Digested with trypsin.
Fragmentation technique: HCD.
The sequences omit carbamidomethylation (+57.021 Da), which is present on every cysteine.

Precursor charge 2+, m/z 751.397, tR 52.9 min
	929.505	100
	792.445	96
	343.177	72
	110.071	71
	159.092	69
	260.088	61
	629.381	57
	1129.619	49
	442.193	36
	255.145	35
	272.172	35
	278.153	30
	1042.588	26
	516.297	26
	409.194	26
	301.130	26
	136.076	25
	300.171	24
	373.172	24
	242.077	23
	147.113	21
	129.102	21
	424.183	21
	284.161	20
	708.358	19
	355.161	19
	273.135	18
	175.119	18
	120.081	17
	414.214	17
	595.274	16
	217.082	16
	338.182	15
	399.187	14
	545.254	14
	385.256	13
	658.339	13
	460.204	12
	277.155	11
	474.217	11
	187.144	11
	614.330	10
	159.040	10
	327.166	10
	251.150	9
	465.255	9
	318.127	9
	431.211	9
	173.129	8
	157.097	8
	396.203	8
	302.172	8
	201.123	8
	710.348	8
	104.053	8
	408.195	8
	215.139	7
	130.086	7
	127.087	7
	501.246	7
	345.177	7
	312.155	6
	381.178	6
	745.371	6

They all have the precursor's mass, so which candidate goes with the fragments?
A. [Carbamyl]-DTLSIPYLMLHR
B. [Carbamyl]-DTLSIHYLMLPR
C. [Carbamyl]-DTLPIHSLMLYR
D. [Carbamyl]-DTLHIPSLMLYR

The answer is [Carbamyl]-DTLSIHYLMLPR, option B. How many b and y ions match? 9 for A, 15 for B, 6 for C and 6 for D.

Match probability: 99%
Ions assigned: 175.12 is y1, 272.17 is y2, 385.26 is y3, 516.30 is y4, 629.38 is y5, 792.45 is y6, 929.51 is y7, 465.26 is y7 2+, 1042.59 is y8, 1129.62 is y9, 159.04 is b1, 260.09 is b2, 373.17 is b3, 460.20 is b4, 710.35 is b6, 255.15 is y2-NH3, 242.08 is b2-H2O, 355.16 is b3-H2O, 442.19 is b4-H2O, 345.18 is a3, 173.13 is internal LS-CO, 187.14 is internal TL-CO, 201.12 is internal LS, 215.14 is internal TL, 251.15 is internal IH, 273.14 is internal HY-CO, 277.16 is internal YL, 284.16 is internal TLS-H2O, 301.13 is internal HY, 302.17 is internal TLS, 338.18 is internal SIH, 408.20 is internal YLM, 414.21 is internal IHY, 501.25 is internal SIHY, 545.25 is internal HYLM, 104.05 is immonium M, 110.07 is immonium H, 136.08 is immonium Y